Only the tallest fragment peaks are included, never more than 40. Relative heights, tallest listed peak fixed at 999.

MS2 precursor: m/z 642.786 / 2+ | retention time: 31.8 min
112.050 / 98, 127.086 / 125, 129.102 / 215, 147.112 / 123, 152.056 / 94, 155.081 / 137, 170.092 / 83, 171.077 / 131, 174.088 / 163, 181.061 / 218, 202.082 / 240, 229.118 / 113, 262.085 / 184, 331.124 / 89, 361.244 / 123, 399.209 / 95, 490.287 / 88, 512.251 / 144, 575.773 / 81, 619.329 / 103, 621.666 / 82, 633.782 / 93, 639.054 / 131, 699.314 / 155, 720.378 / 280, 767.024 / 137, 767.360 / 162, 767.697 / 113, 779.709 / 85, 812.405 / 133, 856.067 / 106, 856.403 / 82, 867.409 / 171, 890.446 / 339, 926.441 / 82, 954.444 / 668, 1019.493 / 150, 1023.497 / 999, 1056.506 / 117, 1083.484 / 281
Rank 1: NSESM[+15.9949]TEETLK (confidence 99%)
PTMs: oxidation on M5; Formula: C50H85N13O24S; Calculated monoisotopic mass: 1283.5551 Da; Matched intensity: 45%; Cleavages seen: 8 of 10; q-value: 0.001; Protein's organism: Homo sapiens; Measured neutral mass: 1283.557 Da; Order not shown by the fragments: N1-S2, T9-L10
Peak labels:
954.444,y8
890.446,y8-CH4SO
1083.484,y9
720.378,y6
202.082,b2
129.102,y1-H2O
867.409,y7
174.088,a2
1019.493,y9-CH4SO
361.244,y3
147.112,y1
619.329,y5
633.782,p-H2O^2+
331.124,b3
490.287,y4

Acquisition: In terms of species, the sample is from Homo sapiens. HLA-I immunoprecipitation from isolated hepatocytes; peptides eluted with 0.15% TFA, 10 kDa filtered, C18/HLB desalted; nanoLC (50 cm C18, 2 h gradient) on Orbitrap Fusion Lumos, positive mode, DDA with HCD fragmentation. Experimental condition: extract: HLA-I bound peptides (immunoprecipitation). Note that the peptides were measured with no protease digestion. Instrument and fragmentation method: Orbitrap Fusion Lumos, HCD.